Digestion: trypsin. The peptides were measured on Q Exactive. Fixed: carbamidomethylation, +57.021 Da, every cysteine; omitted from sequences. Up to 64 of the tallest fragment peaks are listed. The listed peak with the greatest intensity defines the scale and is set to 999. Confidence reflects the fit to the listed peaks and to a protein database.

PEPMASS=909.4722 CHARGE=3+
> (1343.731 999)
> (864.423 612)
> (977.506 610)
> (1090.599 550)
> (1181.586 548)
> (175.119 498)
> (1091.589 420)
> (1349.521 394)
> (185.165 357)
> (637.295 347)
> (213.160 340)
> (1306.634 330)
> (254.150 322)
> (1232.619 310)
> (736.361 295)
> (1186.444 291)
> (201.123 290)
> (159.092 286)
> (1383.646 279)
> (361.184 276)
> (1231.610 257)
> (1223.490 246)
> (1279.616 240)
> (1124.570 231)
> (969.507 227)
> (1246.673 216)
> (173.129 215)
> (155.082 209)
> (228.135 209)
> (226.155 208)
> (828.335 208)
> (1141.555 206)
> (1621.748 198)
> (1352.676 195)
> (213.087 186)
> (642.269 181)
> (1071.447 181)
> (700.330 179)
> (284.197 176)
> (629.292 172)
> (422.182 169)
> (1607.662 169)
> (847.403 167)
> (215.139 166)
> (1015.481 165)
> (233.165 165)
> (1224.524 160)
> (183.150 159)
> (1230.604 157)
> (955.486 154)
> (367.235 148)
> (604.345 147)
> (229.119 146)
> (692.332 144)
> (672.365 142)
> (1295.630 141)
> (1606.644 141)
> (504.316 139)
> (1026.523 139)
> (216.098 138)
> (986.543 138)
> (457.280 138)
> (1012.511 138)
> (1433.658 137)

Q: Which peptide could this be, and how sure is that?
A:
- KTQVFSTYADNQPGVLIQVFEGER 99%

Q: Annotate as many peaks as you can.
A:
m/z 175.119: y1
m/z 361.184: y3
m/z 637.295: y5
m/z 736.361: y6
m/z 864.423: y7
m/z 977.506: y8
m/z 1090.599: y9
m/z 1246.673: y11
m/z 1343.731: y12
m/z 672.365: y12(2+)
m/z 457.280: b4
m/z 604.345: b5
m/z 955.486: b8
m/z 1026.523: b9
m/z 1141.555: b10
m/z 1383.646: b12
m/z 692.332: b12(2+)
m/z 847.403: y7-NH3
m/z 254.150: int. PGV
m/z 367.235: int. PGVL

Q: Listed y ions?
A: y1, y3, y5, y6, y7, y8, y9, y11 and y12.

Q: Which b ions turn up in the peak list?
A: b4, b5, b8, b9, b10 and b12.